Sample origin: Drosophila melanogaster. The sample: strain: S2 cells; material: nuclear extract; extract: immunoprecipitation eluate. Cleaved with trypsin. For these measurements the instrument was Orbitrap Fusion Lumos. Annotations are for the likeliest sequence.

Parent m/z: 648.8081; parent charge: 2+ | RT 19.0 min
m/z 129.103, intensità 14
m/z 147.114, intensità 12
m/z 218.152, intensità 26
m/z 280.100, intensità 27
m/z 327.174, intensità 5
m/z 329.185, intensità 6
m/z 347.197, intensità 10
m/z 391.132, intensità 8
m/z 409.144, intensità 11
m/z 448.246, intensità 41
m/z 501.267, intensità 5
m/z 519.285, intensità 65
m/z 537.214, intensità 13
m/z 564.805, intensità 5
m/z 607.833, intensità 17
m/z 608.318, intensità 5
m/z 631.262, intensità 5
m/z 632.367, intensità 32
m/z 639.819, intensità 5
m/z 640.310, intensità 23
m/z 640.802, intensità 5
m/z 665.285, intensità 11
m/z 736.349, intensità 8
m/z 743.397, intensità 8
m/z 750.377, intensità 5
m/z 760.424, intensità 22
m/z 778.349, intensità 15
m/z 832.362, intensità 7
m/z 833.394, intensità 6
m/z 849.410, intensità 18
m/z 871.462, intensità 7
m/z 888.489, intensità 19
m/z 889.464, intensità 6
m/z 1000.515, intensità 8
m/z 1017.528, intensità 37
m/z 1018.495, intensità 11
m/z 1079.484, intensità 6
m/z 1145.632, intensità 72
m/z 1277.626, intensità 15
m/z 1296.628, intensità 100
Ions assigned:
ion	m/z
y1 +K	147.11
y2 +A	218.15
y3 +E	347.20
y4 +T	448.25
y5 +A	519.29
y6 +L	632.37
y7 +Q	760.42
y8 +Q	888.49
y9 +E	1017.53
y10 +K	1145.63
b2 +C(+47.98)K	280.10
b3 +E	409.14
b6 +QQL	778.35
b9 +ATE	1079.48
y1-H2O	129.10
y3-H2O	329.19
y7-NH3	743.40
y8-NH3	871.46
y9-NH3	1000.52
y10-NH3^2	564.81
b3-H2O	391.13
b7-NH3	832.36
precursor	1296.63
Possible peptides:
1) C(+47.98)KEQQLATEAK (prob. 90%)
Modifications: trioxidation on C1 | Cleavages seen: 10 of 10 | Observed mass: 1295.602 Da | Order taken from the database: none